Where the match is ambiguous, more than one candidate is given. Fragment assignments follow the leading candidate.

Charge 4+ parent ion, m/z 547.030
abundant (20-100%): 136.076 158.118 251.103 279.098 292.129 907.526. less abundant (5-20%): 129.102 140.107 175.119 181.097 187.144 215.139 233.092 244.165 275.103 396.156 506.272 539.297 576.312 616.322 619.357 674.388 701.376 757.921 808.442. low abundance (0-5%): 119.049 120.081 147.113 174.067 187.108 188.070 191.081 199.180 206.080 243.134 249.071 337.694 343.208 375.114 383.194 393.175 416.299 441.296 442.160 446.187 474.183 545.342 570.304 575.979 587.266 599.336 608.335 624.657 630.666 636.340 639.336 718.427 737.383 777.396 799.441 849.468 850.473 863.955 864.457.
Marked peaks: 175.119 [y1 +R] | 416.299 [y3 +IK] | 545.342 [y4 +E] | 674.388 [y5 +E] | 337.694 [y5 2+] | 616.322 [y11 2+] | 701.376 [y13 2+ +GL] | 757.921 [y14 2+ +L] | 808.442 [y15 2+ +T] | 539.297 [y15 3+] | 636.340 [y17 3+ +YQ] | 279.098 [b2 +DY] | 442.160 [b3 +Y] | 799.441 [y15-H2O 2+] | 863.955 [y16-NH3 2+] | 251.103 [a2] | 187.144 [int. TL-CO] | 215.139 [int. TL] | 243.134 [int. EI] | 292.129 [int. YQ] | 393.175 [int. YQT] | 136.076 [immonium Y] | 864.457 [y16-NH3 2+ iso1]
Putative IDs: {"DYYQTLGLARGASDEEIKR": "99%"}
Molecular formula: C94H149N27O33
Explained intensity: 60%
Precursor neutral mass: 2184.091 Da

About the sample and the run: Origin (species): Homo sapiens. The protease used was trypsin. Fragmentation was done with HCD.